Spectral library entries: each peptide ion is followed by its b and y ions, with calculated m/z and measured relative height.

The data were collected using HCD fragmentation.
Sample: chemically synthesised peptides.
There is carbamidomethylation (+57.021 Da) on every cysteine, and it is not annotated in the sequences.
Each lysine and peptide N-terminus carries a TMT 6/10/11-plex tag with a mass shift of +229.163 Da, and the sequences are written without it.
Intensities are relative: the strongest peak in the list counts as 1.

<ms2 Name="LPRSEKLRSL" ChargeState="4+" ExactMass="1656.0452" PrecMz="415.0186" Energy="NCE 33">
<mz_array>132.102 219.134 298.708 343.254 390.585 406.745 423.292 428.280 438.940 487.813 488.319 531.329</mz_array>
<intensity_array>0.12 0.12 0.25 0.88 0.38 0.12 0.38 0.38 0.38 0.25 0.25 1.00</intensity_array>
<ann>"y(1)" "y(2)" "b(3)++" "b(1)" "b(6)+++" "b(5)++" "y(5)++" "b(7)+++" "y(9)+++" "y(6)++" "y(4)" "y(7)++"</ann>
</ms2>

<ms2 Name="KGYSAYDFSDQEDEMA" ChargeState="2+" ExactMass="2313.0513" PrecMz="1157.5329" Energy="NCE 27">
<mz_array>221.095 587.428 695.874 722.266 739.390 796.904 807.513 860.933 925.454 965.582 982.968 1047.489 1071.394 1113.009 1128.645 1243.672 1390.741 1592.800</mz_array>
<intensity_array>0.03 0.08 0.08 0.06 0.06 0.48 0.04 0.18 0.38 0.04 0.77 1.00 0.04 0.52 0.08 0.21 0.05 0.07</intensity_array>
<ann>"y(2)" "b(1)" "b(8)++" "y(6)" "b(9)++" "b(10)++" "b(3)" "b(11)++" "b(12)++" "b(5)" "b(13)++" "b(14)++" "y(9)" "b(15)++" "b(6)" "b(7)" "b(8)" "b(10)"</ann>
</ms2>

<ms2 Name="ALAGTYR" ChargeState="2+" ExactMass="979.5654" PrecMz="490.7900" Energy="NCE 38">
<mz_array>175.119 301.207 338.182 414.291 485.328 496.251 542.350 567.289 643.398 680.373 806.461</mz_array>
<intensity_array>1.00 0.48 0.09 0.41 0.41 0.10 0.72 0.23 0.94 0.30 0.21</intensity_array>
<ann>"y(1)" "b(1)" "y(2)" "b(2)" "b(3)" "y(4)" "b(4)" "y(5)" "b(5)" "y(6)" "b(6)"</ann>
</ms2>